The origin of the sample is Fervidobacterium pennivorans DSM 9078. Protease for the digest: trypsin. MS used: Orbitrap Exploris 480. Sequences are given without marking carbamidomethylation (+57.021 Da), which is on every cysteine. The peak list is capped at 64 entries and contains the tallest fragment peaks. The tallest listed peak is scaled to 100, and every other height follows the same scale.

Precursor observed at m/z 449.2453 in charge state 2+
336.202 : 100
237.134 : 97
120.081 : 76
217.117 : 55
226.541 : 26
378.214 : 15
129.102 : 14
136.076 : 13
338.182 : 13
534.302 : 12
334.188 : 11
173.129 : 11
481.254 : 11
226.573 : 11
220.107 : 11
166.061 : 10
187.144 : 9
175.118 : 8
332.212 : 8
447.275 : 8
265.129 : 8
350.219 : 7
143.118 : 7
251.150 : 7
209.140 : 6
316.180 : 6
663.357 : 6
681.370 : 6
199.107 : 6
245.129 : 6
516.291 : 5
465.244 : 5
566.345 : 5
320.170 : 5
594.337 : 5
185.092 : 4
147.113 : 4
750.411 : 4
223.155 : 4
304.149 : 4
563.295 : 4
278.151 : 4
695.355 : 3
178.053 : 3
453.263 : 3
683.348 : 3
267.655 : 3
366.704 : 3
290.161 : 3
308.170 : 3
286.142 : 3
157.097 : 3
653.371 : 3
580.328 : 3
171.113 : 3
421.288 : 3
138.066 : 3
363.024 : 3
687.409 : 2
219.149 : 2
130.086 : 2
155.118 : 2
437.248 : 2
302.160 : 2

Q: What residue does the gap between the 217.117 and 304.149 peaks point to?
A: Gap: 87.032 | Match: serine (S) | Residue mass: 87.032

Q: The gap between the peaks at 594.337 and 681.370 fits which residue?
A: Gap 87.033: serine (S), residue mass 87.032.

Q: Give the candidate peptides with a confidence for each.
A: FPVHISPT, confident

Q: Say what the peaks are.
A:
- 120.081: immonium F
- 199.107: y(2)-H2O
- 217.117: y(2)
- 245.129: b(2)
- 286.142: y(3)-H2O
- 304.149: y(3)
- 320.170: int. HIS-H2O
- 334.188: int. PVH
- 338.182: int. HIS
- 350.219: int. VHI
- 366.704: y(7)-H2O++
- 437.248: int. VHIS
- 481.254: b(4)
- 534.302: int. PVHIS
- 566.345: a(5)
- 594.337: b(5)
- 653.371: a(6)
- 663.357: b(6)-H2O
- 681.370: b(6)
- 750.411: y(7)